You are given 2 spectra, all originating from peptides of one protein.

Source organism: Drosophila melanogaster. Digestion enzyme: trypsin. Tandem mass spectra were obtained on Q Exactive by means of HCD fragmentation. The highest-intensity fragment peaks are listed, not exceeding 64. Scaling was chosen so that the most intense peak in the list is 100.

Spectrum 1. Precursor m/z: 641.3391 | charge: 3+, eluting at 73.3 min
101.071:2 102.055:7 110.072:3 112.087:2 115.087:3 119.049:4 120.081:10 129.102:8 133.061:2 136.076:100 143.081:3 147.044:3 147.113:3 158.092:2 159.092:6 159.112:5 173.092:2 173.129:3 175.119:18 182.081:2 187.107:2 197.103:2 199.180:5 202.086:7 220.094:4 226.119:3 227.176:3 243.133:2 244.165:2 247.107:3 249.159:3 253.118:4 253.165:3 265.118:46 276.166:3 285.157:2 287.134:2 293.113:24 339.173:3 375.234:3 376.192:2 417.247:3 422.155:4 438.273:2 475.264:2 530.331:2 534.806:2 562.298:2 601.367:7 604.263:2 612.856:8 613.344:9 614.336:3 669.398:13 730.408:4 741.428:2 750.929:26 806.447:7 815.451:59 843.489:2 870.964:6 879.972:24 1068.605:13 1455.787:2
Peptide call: YEEYIRPQLEALLER, 0.99
Ion assignments: imm(Q) at 101.071, imm(E) at 102.055, imm(R-NH3) at 112.087, imm(Y) at 136.076, y1-NH3 at 158.092, y1 at 175.119, internal LL-CO at 199.180, internal PQ at 226.119, internal LL at 227.176, internal LE at 243.133, a2 at 265.118, y2-NH3 at 287.134, b2 at 293.113, y3 at 417.247, b3 at 422.155, y4 at 530.331, y9^2+ at 534.806, internal EYIR at 562.298, y5 at 601.367, y10^2+ at 612.856, y11^2+ at 669.398, y6 at 730.408, y12^2+ at 750.929, y13-H2O^2+ at 806.447, y13^2+ at 815.451, y7 at 843.489, y14-H2O^2+ at 870.964, y14^2+ at 879.972, y9 at 1068.605

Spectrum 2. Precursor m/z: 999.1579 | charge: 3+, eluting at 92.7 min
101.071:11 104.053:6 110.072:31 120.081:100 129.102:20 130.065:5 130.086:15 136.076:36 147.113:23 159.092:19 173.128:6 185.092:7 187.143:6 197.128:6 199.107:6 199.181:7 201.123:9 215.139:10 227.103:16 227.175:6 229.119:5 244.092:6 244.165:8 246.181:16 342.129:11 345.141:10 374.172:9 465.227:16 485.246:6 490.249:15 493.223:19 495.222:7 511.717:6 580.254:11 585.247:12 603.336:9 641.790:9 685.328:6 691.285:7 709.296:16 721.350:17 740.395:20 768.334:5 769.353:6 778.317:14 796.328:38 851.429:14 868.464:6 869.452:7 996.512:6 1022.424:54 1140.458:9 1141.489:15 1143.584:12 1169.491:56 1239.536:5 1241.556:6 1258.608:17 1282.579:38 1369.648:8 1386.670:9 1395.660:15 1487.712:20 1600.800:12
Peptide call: [Gln->pyro-Glu]-QLMHSESPEFIILTQDFQQHLDEVK, 0.99
Ion assignments: imm(Q) at 101.071, imm(M) at 104.053, imm(H) at 110.072, imm(F) at 120.081, y1-H2O at 129.102, y1-NH3 at 130.086, y1 at 147.113, internal SP at 185.092, internal LT-CO at 187.143, a2 at 197.128, internal PE-CO at 199.107, internal II-CO at 199.181, internal LD-CO at 201.123, internal LT at 215.139, internal PE at 227.103, internal II at 227.175, internal LD at 229.119, internal QD at 244.092, y2 at 246.181, internal TQD at 345.141, internal PEF at 374.172, a4 at 465.227, y4 at 490.249, b4 at 493.223, internal HLDE at 495.222, b9^2+ at 511.717, b5 at 580.254, b10^2+ at 585.247, y5 at 603.336, b11^2+ at 641.790, y11-NH3^2+ at 685.328, b6-H2O at 691.285, b6 at 709.296, y6 at 740.395, a7 at 768.334, b7-H2O at 778.317, b7 at 796.328, y7-NH3 at 851.429, y8 at 996.512, b9 at 1022.424, y9 at 1143.584, b10 at 1169.491, y10 at 1258.608, b11 at 1282.579, y11-NH3 at 1369.648, y11 at 1386.670, b12 at 1395.660, y12 at 1487.712, y13 at 1600.800

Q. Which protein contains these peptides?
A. Something about silencing protein 10 (Sas10, Q9I7W5).

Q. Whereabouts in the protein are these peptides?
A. QLMHSESPEFIILTQDFQQHLDEVK (177-201), YEEYIRPQLEALLER (275-289).

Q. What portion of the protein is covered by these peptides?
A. 9% of the protein: 40 of 428 residues.